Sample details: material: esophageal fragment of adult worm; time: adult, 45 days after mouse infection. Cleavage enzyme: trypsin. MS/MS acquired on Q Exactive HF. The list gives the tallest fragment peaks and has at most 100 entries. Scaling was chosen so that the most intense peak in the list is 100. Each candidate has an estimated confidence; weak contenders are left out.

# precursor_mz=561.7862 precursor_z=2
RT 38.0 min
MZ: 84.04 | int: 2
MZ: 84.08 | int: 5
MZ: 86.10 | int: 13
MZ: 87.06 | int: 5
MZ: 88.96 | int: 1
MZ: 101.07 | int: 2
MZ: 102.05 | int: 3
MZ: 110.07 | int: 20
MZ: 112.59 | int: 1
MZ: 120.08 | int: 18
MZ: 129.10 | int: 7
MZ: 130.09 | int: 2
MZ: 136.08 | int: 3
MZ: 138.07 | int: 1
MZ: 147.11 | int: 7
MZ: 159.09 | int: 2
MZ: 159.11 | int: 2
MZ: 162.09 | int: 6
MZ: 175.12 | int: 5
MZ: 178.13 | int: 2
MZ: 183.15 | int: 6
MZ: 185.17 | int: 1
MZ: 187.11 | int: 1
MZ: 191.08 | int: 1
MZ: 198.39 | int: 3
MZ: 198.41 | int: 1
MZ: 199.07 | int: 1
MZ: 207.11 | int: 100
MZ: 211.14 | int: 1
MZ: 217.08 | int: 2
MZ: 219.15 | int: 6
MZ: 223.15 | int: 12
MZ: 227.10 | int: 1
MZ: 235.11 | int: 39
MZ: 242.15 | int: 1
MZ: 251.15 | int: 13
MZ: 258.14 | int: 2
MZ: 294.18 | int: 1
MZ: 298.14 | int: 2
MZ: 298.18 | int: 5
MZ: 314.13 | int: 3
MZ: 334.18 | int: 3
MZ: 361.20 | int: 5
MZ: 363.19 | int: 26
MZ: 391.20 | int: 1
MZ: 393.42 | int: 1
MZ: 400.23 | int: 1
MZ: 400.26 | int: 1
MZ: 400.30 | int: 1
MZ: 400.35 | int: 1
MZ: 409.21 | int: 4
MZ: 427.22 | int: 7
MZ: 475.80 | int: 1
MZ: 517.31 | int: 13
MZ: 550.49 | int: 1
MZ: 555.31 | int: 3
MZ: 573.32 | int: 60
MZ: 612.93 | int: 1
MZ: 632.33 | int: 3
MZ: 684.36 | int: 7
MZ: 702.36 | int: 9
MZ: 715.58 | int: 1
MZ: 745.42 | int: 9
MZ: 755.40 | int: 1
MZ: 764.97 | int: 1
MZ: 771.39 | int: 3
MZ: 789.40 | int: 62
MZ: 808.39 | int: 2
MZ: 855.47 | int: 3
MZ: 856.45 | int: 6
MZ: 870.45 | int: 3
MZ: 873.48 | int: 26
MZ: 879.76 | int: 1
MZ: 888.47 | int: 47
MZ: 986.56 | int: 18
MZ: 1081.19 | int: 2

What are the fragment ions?
147.11 [y1] | 363.19 [y3] | 573.32 [y5] | 702.36 [y6] | 789.40 [y7] | 888.47 [y8] | 235.11 [b2] | 334.18 [b3] | 129.10 [y1-H2O] | 130.09 [y1-NH3] | 258.14 [y2-H2O] | 555.31 [y5-H2O] | 684.36 [y6-H2O] | 771.39 [y7-H2O] | 870.45 [y8-H2O] | 207.11 [a2] | 159.11 [int VS-CO] | 183.15 [int PI-CO] | 187.11 [int VS] | 199.07 [int SE-H2O] | 211.14 [int PI] | 217.08 [int SE] | 227.10 [int EP] | 298.18 [int PIS] | 314.13 [int SEP] | 427.22 [int SEPI] | 84.04 [immonium E-H2O] | 84.08 [immonium K-NH3] | 86.10 [immonium L/I] | 102.05 [immonium E] | 120.08 [immonium F]

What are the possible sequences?
SFVSEPISEK (prob. 99%)
Likely also present: HLQLDGALTR/2 at m/z 562.31, with 175.12 [y1] | 251.15 [b2] | 517.31 [y5] | 632.33 [y6] | 745.42 [y7] | 873.48 [y8] | 986.56 [y9]